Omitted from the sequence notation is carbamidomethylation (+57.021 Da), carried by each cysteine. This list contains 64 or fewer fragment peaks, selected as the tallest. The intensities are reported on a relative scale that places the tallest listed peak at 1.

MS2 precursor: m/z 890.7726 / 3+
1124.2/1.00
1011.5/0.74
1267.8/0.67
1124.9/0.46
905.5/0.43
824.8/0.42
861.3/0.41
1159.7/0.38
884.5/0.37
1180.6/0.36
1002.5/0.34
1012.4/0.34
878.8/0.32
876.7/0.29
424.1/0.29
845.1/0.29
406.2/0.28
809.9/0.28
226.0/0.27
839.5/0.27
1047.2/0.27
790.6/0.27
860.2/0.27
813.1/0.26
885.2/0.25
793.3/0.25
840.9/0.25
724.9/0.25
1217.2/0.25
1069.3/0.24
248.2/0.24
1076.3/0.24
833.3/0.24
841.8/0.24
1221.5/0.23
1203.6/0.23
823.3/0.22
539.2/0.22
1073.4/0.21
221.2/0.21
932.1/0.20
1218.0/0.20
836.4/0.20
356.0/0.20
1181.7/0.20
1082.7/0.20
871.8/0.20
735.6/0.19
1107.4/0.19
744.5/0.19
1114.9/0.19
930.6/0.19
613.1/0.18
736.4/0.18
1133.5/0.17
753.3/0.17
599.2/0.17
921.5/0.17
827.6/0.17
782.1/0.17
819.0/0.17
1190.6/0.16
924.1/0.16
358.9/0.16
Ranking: not identified
Measured neutral mass: 2669.296 Da

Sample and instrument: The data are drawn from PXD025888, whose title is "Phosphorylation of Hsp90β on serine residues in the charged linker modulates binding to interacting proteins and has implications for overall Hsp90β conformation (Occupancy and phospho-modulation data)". Derived from Homo sapiens. Run on Orbitrap Fusion. Low-resolution MS/MS; allow 0.5 m/z on fragment masses.